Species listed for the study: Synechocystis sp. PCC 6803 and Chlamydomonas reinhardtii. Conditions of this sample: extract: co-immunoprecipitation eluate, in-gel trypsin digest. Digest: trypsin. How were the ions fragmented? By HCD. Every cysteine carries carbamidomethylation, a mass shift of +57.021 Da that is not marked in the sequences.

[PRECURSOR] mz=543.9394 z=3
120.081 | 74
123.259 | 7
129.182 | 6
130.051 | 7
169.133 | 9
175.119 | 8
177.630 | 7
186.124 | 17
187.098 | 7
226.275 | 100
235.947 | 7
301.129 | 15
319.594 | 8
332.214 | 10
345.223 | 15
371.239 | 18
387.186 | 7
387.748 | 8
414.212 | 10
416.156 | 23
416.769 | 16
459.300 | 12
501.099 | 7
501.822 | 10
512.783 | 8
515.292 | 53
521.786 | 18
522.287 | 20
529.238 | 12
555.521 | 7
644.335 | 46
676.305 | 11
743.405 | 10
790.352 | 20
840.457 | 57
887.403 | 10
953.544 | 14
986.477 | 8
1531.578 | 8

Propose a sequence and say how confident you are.
GGFDYHLPVEGSPVR 0.99

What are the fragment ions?
m/z 120.081: F immonium
m/z 175.119: y1
m/z 186.124: y3²⁺
m/z 301.129: internal YH
m/z 371.239: y3
m/z 414.212: internal YHL
m/z 416.156: internal DYH
m/z 515.292: y5
m/z 529.238: internal DYHL
m/z 644.335: y6
m/z 743.405: y7
m/z 790.352: b7
m/z 840.457: y8
m/z 887.403: b8
m/z 953.544: y9
m/z 986.477: b9

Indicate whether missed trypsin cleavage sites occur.
No.

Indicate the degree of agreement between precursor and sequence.
Calculated m/z 543.9388 implies an error of +1.0 ppm.

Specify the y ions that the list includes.
y1, y3, y5, y6, y7, y8 and y9.